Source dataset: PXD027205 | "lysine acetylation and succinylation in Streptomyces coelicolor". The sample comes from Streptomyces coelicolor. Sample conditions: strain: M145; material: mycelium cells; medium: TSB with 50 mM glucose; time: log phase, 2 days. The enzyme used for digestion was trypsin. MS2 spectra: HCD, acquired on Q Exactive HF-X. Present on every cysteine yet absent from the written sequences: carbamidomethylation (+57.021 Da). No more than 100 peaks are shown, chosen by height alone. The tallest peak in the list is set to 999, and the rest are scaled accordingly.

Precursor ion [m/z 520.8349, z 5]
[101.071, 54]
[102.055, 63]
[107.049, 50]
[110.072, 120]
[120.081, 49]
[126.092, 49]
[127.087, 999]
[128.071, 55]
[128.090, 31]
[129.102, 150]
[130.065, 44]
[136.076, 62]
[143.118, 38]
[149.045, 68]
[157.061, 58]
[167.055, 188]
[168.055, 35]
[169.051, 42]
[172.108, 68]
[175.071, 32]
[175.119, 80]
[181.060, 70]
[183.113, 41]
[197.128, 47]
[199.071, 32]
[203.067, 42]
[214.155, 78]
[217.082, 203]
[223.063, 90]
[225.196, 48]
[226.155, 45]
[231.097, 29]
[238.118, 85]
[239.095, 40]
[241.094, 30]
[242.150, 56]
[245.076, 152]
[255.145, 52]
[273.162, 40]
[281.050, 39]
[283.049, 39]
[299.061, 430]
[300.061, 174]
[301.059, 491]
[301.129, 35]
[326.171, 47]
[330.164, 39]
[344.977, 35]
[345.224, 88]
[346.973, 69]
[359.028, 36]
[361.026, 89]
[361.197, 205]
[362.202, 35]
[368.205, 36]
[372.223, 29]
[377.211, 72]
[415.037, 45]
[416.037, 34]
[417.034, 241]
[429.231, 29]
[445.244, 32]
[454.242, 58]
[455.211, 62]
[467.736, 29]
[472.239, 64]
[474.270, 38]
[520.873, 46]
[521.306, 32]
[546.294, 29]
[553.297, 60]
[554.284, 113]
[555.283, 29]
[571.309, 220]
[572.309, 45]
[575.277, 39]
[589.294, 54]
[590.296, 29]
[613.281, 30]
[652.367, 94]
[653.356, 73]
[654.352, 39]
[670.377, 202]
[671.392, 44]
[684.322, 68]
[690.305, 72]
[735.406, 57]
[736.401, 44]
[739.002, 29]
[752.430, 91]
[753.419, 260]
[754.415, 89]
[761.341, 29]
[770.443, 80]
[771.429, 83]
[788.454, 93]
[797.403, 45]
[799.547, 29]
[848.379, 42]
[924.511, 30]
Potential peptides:
  DEVSDDEYHELYK[Carbamyl]HIAHDWR [35%]
Peak labels:
imm(E): 102.06
imm(H): 110.07
imm(Y): 136.08
y(1): 175.12
a(2): 217.08
b(2): 245.08
y(2): 361.20
y(2) 13C: 362.20
y(7)²⁺: 467.74
y(4): 613.28
y(5): 684.32
y(6): 797.40